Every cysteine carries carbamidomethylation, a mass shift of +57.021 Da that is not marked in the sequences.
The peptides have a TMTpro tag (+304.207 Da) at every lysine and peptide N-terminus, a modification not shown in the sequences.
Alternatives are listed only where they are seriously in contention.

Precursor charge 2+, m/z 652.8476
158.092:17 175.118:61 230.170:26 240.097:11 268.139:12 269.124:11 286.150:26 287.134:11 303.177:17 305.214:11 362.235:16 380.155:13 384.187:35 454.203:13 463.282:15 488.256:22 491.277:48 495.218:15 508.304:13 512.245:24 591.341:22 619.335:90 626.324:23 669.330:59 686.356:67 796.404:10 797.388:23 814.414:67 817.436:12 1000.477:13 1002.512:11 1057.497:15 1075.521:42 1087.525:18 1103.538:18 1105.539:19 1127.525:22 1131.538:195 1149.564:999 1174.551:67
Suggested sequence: GEQPTGQQR (99%)
PTMs: only the fixed ones | Elemental formula: C47[13C]7H90N16[15N]2O19 | Monoisotopic mass: 1303.6805 Da | Explained intensity: 31% | Backbone bonds with an ion: 6 of 8 | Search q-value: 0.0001 | Organism: Mus musculus | Precursor neutral mass: 1303.681 Da
Assigned peaks: 158.092: y1-NH3, 175.118: y1, 269.124: TGQ-H2O internal, 286.150: y2-NH3, 287.134: TGQ internal, 303.177: y2, 305.214: intact tag, 362.235: b1, 384.187: QPTG internal, 463.282: a2, 488.256: y4, 491.277: b2, 512.245: PTGQQ internal, 591.341: a3, 619.335: b3, 669.330: y6-NH3, 686.356: y6, 796.404: y7-H2O, 797.388: y7-NH3, 814.414: y7, 817.436: b5, 1002.512: b7

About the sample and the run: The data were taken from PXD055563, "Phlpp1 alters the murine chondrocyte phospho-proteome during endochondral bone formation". The sample material stems from Mus musculus. Cell lysis in SDS/TEAB, S-trap trypsin digestion, TMTpro labelling, basic pH fractionation into 12 concatenated fractions; part analysed as total proteome, rest Fe-NTA phosphopeptide enriched; nanoLC C18 120 min gradient, Orbitrap Eclipse DDA. The sample: material: chondrocytes; extract: total protein (unenriched); fraction: 11. The enzyme used for digestion was trypsin.